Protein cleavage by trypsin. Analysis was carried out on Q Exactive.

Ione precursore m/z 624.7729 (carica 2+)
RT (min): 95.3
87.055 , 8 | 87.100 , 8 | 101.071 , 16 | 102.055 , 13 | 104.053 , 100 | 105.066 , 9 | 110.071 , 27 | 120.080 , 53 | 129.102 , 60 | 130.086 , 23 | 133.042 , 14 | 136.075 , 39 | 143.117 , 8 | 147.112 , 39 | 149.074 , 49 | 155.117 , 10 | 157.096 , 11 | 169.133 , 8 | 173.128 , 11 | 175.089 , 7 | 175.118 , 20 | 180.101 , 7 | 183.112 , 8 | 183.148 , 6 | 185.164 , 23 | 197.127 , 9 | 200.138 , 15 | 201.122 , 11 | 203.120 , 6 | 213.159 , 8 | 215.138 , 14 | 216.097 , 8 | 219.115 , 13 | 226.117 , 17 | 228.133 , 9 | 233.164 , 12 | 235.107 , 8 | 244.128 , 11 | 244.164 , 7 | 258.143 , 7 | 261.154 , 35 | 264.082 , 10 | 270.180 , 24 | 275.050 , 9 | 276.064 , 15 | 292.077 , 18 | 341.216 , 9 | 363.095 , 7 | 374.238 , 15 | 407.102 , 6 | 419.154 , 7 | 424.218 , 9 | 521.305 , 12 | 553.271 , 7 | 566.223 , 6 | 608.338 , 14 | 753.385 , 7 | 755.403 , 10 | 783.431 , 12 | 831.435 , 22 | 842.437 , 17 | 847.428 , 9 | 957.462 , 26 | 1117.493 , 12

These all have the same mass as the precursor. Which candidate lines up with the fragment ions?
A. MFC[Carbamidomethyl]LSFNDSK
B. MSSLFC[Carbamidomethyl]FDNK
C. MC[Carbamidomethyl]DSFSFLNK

It is C, MC[Carbamidomethyl]DSFSFLNK. Looking at matched b and y ions, we get 2 for A, 3 for B and 11 for C.

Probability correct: 99%
Marked peaks: 104.053 [imm M]; 129.102 [y1-H2O]; 120.080 [imm F]; 147.112 [y1]; 261.154 [y2]; 957.462 [y8]; 130.086 [y1-NH3]; 292.077 [b2]; 842.437 [y7]; 374.238 [y3]; 133.042 [imm C(cam)]; 608.338 [y5]; 1117.493 [y9]; 521.305 [y4]; 244.128 [y2-NH3]; 755.403 [y6]; 264.082 [a2]; 87.055 [imm N]; 363.095 [int. C[Carbamidomethyl]DS]; 407.102 [b3]